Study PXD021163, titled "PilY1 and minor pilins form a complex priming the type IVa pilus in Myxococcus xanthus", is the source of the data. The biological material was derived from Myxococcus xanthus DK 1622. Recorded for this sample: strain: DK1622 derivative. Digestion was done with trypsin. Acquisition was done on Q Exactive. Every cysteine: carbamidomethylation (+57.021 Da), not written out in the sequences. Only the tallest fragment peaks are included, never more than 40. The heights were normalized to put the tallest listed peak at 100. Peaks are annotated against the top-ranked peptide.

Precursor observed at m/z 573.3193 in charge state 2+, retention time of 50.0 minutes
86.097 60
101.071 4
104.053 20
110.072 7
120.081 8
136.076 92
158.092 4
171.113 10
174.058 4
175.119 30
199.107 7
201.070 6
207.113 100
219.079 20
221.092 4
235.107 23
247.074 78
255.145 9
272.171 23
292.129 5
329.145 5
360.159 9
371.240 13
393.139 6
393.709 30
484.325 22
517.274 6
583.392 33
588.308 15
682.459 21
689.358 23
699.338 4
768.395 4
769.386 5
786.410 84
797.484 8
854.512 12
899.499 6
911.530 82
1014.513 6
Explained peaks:
y1 +R: 175.119
y2 +P: 272.171
y3 +V: 371.240
y4 +L: 484.325
y5 +V: 583.392
y6 +V: 682.459
y7 +D: 797.484
y8 +G: 854.512
y9 +G: 911.530
b2 +AY: 235.107
b3 +G: 292.129
y1-NH3: 158.092
y2-NH3: 255.145
a2: 207.113
YG internal: 221.092
GGDV internal: 329.145
YGGD internal: 393.139
imm(L/I): 86.097
imm(Y): 136.076
Shortlist:
#1 AYGGDVVLVPR, secure
Modified residues: none | Molecular formula: C52H84N14O15 | Error: -0.0 ppm | Bond coverage: 9 of 10 | Observed mass: 1144.624 Da | Stretches of unproven order: A1-Y2